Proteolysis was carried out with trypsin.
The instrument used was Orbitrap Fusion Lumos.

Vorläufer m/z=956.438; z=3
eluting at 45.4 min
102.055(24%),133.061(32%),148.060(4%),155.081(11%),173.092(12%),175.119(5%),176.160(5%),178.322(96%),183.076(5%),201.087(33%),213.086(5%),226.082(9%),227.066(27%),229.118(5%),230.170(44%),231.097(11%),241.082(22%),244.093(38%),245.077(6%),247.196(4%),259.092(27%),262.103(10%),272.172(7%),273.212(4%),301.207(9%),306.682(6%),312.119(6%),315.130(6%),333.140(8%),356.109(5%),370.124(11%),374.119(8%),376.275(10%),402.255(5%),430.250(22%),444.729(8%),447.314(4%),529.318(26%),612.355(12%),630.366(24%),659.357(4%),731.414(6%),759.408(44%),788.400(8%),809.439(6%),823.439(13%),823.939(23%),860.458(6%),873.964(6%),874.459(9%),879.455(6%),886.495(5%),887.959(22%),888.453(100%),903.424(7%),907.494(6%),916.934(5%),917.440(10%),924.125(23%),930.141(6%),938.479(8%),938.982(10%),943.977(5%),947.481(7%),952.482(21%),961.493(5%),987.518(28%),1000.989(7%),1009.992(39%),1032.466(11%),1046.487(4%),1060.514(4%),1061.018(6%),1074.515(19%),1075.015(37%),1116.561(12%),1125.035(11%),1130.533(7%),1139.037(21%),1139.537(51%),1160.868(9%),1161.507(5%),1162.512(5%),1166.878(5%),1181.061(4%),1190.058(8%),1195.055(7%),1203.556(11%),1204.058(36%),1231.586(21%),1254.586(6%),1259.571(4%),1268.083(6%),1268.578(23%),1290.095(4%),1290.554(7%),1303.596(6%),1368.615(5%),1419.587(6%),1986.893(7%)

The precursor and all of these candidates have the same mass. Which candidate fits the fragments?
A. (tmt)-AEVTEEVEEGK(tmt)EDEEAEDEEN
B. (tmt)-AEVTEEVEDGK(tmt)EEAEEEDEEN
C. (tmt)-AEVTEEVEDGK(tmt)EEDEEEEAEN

Best fit: C
The b and y ions that match come to 12 for A, 15 for B and 21 for C.

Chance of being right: 0.99
Peaks accounted for: b6 (888.453), b16^2 M+1 (1139.537), b5 (759.408), whole tag (230.170), b14^2 (1009.992), y2-18 (244.093), b15^2 M+1 (1075.015), internal EA (201.087), y1 (133.061), b7 (987.518), internal EE (259.092), b3 (529.318), imm E (102.055), b4 (630.366), b11^2 M+1 (823.939), b2 (430.250), internal EE-18 (241.082), b12^2 (887.959), b13^2 (952.482), b16^2 (1139.037), b9 (1231.586), b15^2 (1074.515), b11^2 (823.439), b4-18 (612.355), internal EA-28 (173.092), b8 (1116.561), b17^2 (1203.556), internal TE (231.097), y2 (262.103), b1 (301.207), y3 (333.140), internal EED (374.119), b16-17^2 (1130.533), b14-18^2 (1000.989), b18^2 (1268.083), y2-17 (245.077), a5 (731.414), a6 (860.458), b19^2 (1303.596), y3-18 (315.130), internal EED-18 (356.109), internal TE-18 (213.086), internal EA-18 (183.076), a2 (402.255), internal EV (229.118), a1 (273.212), internal EDGK(tmt) (659.357), b18-17^2 (1259.571)